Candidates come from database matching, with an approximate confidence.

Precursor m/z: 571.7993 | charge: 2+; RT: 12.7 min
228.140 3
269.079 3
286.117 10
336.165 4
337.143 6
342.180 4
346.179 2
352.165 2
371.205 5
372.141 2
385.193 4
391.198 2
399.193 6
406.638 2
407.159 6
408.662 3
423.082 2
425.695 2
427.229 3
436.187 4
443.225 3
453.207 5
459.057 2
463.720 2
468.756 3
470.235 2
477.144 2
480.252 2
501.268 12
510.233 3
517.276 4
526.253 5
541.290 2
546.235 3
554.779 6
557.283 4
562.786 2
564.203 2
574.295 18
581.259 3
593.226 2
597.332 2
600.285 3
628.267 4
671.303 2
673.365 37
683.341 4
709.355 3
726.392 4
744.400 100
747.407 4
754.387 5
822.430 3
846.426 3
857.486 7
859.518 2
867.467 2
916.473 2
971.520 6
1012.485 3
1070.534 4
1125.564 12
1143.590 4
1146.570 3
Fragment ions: 574.295 y6; 673.365 y7 +V; 744.400 y8 +A; 857.486 y9 +I; 971.520 y10 +N; 286.117 b3 +GNN; 399.193 b4 +I; 470.235 b5 +A; 683.341 b7 +VN; 443.225 y5-NH3; 453.207 b5-NH3; 371.205 a4; 562.786 prec-H2O 2+; 342.180 NNI internal
Leading candidate: GNNIAVNQAGGK
Confidence in the match: 99%
Elemental formula: C46H79N17O17
Mass error: +0.1 ppm
Intensity explained: 54%
Backbone bonds with an ion: 6 of 11
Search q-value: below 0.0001
Protein match: Glycosyltransferase, GT2 family (SAMN05444388_102570, A0A1M5JJU8)
Residues: 70-81
Neutral mass: 1141.584 Da

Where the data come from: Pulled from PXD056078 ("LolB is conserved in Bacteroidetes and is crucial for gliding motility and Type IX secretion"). In terms of species, the sample is from Flavobacterium johnsoniae. Digestion enzyme: trypsin. Instrument of acquisition: timsTOF Pro.